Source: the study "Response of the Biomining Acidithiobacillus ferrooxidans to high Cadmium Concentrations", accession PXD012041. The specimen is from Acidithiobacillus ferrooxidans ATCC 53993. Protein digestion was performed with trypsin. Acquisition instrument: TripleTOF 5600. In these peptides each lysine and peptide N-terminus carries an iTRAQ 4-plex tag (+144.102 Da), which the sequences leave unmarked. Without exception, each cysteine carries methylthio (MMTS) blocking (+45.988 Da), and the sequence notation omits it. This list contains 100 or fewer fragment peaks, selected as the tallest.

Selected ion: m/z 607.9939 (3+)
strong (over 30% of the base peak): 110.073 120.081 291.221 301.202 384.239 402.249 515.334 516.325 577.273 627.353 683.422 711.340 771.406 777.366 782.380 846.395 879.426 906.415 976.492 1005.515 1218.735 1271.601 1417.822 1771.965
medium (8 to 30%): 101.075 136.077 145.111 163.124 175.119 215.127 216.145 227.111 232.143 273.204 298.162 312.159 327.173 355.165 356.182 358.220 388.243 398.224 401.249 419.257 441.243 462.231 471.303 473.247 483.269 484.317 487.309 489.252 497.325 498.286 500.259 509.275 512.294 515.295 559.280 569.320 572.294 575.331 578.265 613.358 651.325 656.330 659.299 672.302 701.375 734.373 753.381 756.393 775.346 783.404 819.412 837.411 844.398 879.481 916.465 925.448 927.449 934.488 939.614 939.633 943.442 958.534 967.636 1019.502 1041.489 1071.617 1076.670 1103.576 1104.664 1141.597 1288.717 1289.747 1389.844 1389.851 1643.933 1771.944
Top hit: GVTLPAVPPAGGAGM(+15.99)GPGR, probability 99%
Modified residues: oxidation on M15; Theoretical neutral mass: 1820.9689 Da; Precursor error: -4.9 ppm; Bonds covered: 11 of 18; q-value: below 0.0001; Source protein: Uncharacterized protein (DN052_15545, A0A2W1KKU3); Position in protein: 85-103; Organism: Acidithiobacillus ferrooxidans
Fragment ions: intact tag 145.111, y1 175.119, y2 232.143, a2 273.204, b2 301.202, b3-H2O 384.239, b3 402.249, b4-H2O 497.325, b4 515.334, b6 683.422, y9 775.346, y10 846.395, y11 943.442, a11 1076.670, b11 1104.664, b14 1289.747